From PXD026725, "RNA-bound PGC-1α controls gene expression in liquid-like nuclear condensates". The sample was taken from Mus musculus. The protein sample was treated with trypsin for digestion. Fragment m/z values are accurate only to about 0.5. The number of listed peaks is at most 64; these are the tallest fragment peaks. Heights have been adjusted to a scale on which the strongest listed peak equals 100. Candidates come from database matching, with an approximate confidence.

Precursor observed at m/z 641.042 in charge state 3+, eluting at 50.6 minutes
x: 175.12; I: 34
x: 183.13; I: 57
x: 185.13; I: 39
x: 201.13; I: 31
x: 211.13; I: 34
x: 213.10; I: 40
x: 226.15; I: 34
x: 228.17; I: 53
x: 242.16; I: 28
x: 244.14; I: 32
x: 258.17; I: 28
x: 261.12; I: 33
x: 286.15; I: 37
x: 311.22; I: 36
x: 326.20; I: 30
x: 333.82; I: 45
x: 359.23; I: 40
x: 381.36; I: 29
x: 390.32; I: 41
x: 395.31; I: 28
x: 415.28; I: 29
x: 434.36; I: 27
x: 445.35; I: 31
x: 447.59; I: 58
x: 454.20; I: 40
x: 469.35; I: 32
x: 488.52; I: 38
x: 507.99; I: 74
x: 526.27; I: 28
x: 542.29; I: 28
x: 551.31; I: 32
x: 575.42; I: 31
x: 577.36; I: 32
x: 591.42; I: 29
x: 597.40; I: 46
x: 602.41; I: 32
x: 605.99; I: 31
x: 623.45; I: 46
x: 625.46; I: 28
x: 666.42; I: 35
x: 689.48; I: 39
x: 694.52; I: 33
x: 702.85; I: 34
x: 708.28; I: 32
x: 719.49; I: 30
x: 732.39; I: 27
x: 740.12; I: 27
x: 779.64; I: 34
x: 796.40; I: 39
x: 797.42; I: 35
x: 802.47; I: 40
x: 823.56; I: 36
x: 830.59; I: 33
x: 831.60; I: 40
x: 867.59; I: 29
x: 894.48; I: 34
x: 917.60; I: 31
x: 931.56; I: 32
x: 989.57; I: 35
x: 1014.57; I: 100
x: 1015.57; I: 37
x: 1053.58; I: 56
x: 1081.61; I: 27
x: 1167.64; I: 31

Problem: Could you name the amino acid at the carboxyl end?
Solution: Lysine (K)

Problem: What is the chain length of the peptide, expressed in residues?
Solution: It contains 18 residues.

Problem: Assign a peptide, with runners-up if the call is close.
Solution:
* AGPIKAQKLPDLSLVENK | firm

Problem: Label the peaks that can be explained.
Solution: y2 (261.12), y3 (390.32), y5 (602.41), y6 (689.48), y7 (802.47), y8 (917.60), y9 (1014.57), y9 2+ (507.99), b3 (226.15), b7 (666.42), b7 2+ (333.82), b9 2+ (454.20), y9 iso1 (1015.57)

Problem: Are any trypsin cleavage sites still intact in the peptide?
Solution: n = 2; after K5 and K8.

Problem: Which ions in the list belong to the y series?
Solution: y2, y3, y5, y6, y7, y8 and y9.

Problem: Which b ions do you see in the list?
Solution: b3, b7 and b9.

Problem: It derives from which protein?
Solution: Protein PRRC2C (Prrc2c, Q3TLH4), residues 2045 to 2062.